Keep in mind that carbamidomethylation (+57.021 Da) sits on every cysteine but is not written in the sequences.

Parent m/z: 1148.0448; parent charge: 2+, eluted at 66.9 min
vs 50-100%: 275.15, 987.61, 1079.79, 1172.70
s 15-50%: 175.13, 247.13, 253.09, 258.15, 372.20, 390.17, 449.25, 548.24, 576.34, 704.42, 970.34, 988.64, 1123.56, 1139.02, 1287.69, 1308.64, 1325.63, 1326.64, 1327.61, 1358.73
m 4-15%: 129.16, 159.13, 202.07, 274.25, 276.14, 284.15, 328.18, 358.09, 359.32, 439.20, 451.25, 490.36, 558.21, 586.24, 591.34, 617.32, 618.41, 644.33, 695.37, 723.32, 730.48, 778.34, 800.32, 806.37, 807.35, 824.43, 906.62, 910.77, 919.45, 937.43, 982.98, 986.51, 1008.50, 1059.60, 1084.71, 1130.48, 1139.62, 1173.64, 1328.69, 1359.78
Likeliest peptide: HHDGEFTIADGQPGEITMALR [99%]
Modified residues: none
Calculated mass: 2294.0750 Da
Intensity explained: 63%
Cleavages seen: 15 of 20
Organism: Mycolicibacterium smegmatis
Order not fixed by the main ion series: G4-E5, G11-Q12, P13-E15, A19-L20
Annotation: 175.13: y1; 247.13: a2; 275.15: b2; 359.32: y3; 372.20: b3-H2O; 390.17: b3; 490.36: y4; 548.24: a5; 558.21: b5-H2O; 576.34: b5; 591.34: y5; 644.33: y12(2+); 695.37: a6; 704.42: y6; 723.32: b6; 806.37: b7-H2O; 824.43: b7; 919.45: b8-H2O; 937.43: b8; 987.61: y9; 988.64: y9 13C; 1008.50: b9; 1079.79: y20(2+); 1123.56: b10; 1139.02: precursor-H2O(2+); 1172.70: y11; 1173.64: y11 13C; 1287.69: y12; 1308.64: b12; 1358.73: y13; 1359.78: y13 13C

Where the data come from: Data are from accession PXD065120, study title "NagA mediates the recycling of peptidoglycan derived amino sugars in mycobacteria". The sample was taken from Mycolicibacterium smegmatis. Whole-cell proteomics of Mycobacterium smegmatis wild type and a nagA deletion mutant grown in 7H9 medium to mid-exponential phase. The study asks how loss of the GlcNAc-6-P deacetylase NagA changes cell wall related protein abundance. The sample: material: whole cells; medium: Middlebrook 7H9; time: mid-exponential phase (OD600 0.8); genotype: wild type. Protein digestion was performed with trypsin. Acquisition instrument: Orbitrap Fusion. Fragment m/z values are accurate only to about 0.5.